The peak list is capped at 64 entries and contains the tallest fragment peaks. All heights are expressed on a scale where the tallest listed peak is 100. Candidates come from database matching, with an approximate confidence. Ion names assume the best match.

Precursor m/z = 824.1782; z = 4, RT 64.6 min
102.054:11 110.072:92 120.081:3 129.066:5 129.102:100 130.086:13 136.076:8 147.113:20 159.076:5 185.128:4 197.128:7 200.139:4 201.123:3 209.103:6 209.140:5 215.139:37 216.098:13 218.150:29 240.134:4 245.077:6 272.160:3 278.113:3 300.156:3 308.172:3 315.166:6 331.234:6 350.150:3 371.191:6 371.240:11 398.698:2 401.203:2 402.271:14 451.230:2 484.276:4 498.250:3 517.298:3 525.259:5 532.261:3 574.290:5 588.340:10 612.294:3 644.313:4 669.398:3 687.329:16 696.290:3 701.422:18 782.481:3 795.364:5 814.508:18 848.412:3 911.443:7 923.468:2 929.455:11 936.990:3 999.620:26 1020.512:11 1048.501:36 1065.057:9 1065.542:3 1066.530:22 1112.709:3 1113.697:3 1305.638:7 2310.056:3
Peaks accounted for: {"147.113": "y1 +K", "218.150": "y2 +A", "331.234": "y3 +I", "402.271": "y4 +A", "517.298": "y5 +D", "588.340": "y6 +A", "701.422": "y7 +L", "814.508": "y8 +I", "999.620": "y10 +GK", "1112.709": "y11 +I", "1065.057": "y21^2", "929.455": "b9", "1066.530": "b10 +H", "129.102": "y1-18", "130.086": "y1-17", "200.139": "y2-18", "201.123": "y2-17", "498.250": "b5-17", "612.294": "b6-18", "911.443": "b9-18", "1048.501": "b10-18", "574.290": "b11-18^2", "1305.638": "b13-18", "102.054": "a1", "215.139": "a2", "159.076": "internal AS", "185.128": "internal LA", "209.103": "internal AH", "245.077": "internal DE", "300.156": "internal EVA", "308.172": "internal VAH", "371.191": "internal LADA", "110.072": "immonium H"}
Matches:
1) EIKGSDEVAHVASVSANNDEEIGKILADAIAK (very likely)
Mods: none
Elemental formula: C140H233N39O52
Calculated mass: 3292.6787 Da
Error: +1.5 ppm
Residues the ladder does not order: E1-A9, A12-E21, G23-K24

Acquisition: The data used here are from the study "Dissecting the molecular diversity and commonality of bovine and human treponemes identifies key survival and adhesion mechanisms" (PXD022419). Comparative genomics of bovine digital dermatitis treponemes, human treponemes and a bovine gastrointestinal treponeme, supported by shotgun proteomics of the sequenced strains grown in routine culture. Proteomes were used to confirm expression of genes unique to bovine strains, such as the phosphate utilisation cluster and the mannuronic acid sugar pathway. Recorded for this sample: material: cell pellet. The protein sample was treated with trypsin for digestion. Acquired on Q Exactive.